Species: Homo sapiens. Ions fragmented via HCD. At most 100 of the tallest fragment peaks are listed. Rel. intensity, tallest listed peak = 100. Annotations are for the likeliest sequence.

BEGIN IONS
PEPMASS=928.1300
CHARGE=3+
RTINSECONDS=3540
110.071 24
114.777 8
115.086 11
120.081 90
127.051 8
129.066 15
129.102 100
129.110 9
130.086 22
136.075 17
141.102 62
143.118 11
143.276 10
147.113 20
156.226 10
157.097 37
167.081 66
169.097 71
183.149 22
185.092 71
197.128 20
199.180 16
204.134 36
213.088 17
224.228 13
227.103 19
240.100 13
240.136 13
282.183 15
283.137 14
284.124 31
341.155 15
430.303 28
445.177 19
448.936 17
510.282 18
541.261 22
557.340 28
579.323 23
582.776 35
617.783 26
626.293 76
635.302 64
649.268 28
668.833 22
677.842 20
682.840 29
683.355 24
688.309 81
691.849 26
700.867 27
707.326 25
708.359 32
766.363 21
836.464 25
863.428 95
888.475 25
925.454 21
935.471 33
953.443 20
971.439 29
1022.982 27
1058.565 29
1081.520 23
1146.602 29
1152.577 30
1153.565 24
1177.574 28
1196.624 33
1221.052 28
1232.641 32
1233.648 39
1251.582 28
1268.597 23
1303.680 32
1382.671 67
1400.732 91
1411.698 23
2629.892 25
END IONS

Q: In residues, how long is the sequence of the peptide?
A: It has 27 residues.

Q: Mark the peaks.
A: 147.11 -> y1 | 204.13 -> y2 | 430.30 -> y4 | 888.48 -> y8 | 1058.57 -> y10 | 1232.64 -> y12 | 1303.68 -> y13 | 1400.73 -> y14 | 700.87 -> y14^2 | 185.09 -> b2 | 445.18 -> b4 | 688.31 -> b6 | 953.44 -> b9 | 1081.52 -> b10 | 541.26 -> b10^2 | 635.30 -> b12^2 | 1382.67 -> b13 | 691.85 -> b13^2 | 129.10 -> y1-18 | 130.09 -> y1-17 | 167.08 -> b2-18 | 582.78 -> b11-18^2 | 1251.58 -> b12-18 | 626.29 -> b12-18^2 | 682.84 -> b13-18^2 | 157.10 -> a2 | 925.45 -> a9 | 141.10 -> int(PA-28) | 169.10 -> int(PA) | 282.18 -> int(LPA) | 1233.65 -> y12 isotope

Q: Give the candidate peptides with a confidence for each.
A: {"PSMESRPPAQTSLPASSGLDDLDLLGK": 0.90}

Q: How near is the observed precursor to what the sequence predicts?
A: m/z calculated: 928.1358. Resulting error: -6.2 ppm.